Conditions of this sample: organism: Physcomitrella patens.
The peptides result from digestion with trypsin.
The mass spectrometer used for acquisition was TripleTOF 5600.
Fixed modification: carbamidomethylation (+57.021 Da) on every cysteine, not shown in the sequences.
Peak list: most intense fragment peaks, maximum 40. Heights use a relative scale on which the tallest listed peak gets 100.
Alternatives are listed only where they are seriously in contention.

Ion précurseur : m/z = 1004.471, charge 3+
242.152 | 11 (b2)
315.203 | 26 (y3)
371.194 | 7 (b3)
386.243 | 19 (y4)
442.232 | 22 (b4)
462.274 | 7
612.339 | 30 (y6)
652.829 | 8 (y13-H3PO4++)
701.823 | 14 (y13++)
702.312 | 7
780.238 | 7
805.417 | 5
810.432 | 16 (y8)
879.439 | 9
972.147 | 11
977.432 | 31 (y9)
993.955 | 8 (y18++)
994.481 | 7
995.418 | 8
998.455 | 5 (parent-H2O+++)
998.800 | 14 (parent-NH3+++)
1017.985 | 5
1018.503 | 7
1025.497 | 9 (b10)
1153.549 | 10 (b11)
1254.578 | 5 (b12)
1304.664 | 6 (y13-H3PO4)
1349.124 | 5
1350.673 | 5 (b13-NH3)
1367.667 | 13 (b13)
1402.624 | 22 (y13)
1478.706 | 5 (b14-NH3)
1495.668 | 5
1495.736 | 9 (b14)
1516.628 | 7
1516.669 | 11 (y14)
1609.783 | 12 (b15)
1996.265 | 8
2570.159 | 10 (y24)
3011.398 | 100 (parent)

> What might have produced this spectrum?
LQEAPSDNGLQTLQNPNDVS[Phospho]PTPEAPAK
Estimated probability: 98%

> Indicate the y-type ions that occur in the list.
y3, y4, y6, y8, y9, y13, y14, y18 and y24.

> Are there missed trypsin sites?
No.

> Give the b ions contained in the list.
b2, b3, b4, b10, b11, b12, b13, b14 and b15.

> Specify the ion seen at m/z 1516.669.
At m/z 1516.669 the ion is y14, which denotes the last 14 residues (NPNDVSPTPEAPAK), charge 1+.